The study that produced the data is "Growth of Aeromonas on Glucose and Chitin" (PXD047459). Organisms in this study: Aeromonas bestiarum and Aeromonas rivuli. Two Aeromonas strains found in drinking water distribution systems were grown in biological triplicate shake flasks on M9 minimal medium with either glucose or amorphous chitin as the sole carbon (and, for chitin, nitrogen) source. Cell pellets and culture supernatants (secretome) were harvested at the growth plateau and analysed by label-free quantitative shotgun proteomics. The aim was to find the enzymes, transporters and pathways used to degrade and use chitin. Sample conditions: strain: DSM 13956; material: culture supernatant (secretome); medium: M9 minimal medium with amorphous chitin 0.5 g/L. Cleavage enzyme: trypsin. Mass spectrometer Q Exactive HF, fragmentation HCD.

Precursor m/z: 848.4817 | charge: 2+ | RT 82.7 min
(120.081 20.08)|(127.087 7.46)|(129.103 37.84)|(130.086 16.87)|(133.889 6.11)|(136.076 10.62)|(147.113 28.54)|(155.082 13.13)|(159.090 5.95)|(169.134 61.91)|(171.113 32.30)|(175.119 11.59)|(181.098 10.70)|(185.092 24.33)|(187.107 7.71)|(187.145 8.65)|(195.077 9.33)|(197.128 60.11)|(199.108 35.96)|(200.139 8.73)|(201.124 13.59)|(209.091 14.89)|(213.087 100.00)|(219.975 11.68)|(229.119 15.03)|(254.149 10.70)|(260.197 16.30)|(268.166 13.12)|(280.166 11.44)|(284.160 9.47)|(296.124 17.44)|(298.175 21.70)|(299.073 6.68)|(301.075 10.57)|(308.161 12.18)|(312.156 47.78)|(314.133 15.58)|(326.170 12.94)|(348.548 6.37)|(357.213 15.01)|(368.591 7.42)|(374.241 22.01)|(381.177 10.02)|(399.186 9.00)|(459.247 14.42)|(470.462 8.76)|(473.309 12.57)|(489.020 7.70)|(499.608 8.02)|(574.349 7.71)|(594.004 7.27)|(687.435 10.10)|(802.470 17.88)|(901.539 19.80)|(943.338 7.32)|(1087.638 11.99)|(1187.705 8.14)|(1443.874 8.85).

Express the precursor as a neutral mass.
With 1.00728 as the proton mass, (m/z − 1.00728) × 2 = 1694.949 Da.

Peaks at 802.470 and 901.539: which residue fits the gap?
Observed difference: 99.069. Matching residue: valine (V). Residue mass: 99.068.

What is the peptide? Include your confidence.
VPTPDVSVVDLTVNLK, very strong, 99%

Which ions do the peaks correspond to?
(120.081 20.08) unknown|(127.087 7.46) unknown|(129.103 37.84) y1-H2O|(130.086 16.87) y1-NH3|(133.889 6.11) unknown|(136.076 10.62) unknown|(147.113 28.54) y1|(155.082 13.13) unknown|(159.090 5.95) unknown|(169.134 61.91) a2|(171.113 32.30) unknown|(175.119 11.59) unknown|(181.098 10.70) unknown|(185.092 24.33) unknown|(187.107 7.71) unknown|(187.145 8.65) unknown|(195.077 9.33) unknown|(197.128 60.11) b2|(199.108 35.96) unknown|(200.139 8.73) unknown|(201.124 13.59) unknown|(209.091 14.89) unknown|(213.087 100.00) unknown|(219.975 11.68) unknown|(229.119 15.03) unknown|(254.149 10.70) unknown|(260.197 16.30) y2|(268.166 13.12) unknown|(280.166 11.44) b3-H2O|(284.160 9.47) unknown|(296.124 17.44) int. TPD-H2O|(298.175 21.70) b3|(299.073 6.68) unknown|(301.075 10.57) unknown|(308.161 12.18) unknown|(312.156 47.78) int. PDV|(314.133 15.58) int. TPD|(326.170 12.94) unknown|(348.548 6.37) unknown|(357.213 15.01) y3-NH3|(368.591 7.42) unknown|(374.241 22.01) y3|(381.177 10.02) unknown|(399.186 9.00) int. PDVS|(459.247 14.42) unknown|(470.462 8.76) unknown|(473.309 12.57) y4|(489.020 7.70) unknown|(499.608 8.02) unknown|(574.349 7.71) y5|(594.004 7.27) unknown|(687.435 10.10) y6|(802.470 17.88) y7|(901.539 19.80) y8|(943.338 7.32) unknown|(1087.638 11.99) y10|(1187.705 8.14) unknown|(1443.874 8.85) unknown.

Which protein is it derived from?
Glyceraldehyde-3-phosphate dehydrogenase (gap-2, A0A081LSP6, Aeromonas caviae), residues 233 to 248; number of other genes with the same peptide: 2.

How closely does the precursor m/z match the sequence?
Computed m/z 848.4800, giving +2.0 ppm error.

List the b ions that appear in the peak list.
b2 and b3.

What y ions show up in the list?
y1, y2, y3, y4, y5, y6, y7, y8 and y10.